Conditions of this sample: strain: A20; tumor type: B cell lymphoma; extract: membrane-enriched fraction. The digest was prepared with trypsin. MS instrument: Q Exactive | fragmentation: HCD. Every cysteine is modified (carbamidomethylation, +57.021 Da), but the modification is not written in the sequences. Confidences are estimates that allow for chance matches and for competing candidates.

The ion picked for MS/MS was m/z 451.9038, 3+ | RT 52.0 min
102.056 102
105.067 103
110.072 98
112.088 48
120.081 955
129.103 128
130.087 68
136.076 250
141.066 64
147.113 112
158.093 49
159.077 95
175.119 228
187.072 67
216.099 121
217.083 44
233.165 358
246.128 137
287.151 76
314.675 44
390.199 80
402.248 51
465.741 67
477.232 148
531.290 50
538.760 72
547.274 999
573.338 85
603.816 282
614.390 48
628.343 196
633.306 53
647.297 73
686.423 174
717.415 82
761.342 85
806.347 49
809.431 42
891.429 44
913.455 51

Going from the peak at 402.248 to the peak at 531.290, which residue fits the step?
The distance between the peaks is 129.042, which fits the residue mass of glutamate (E), 129.043.

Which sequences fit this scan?
FIYNREENLR
Chance of being right: 99%

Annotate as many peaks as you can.
175.119 [y1] | 402.248 [y3] | 531.290 [y4] | 465.741 [y7++] | 547.274 [y8++] | 603.816 [y9++] | 158.093 [y1-NH3] | 913.455 [y7-NH3] | 538.760 [y8-NH3++] | 233.165 [a2] | 102.056 [E immonium] | 112.088 [R-NH3 immonium] | 120.081 [F immonium] | 136.076 [Y immonium]

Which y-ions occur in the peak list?
y1, y3, y4, y7, y8 and y9.

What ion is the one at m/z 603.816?
That peak, m/z 603.816, is y9++: the last 9 residues (IYNREENLR), charge 2+.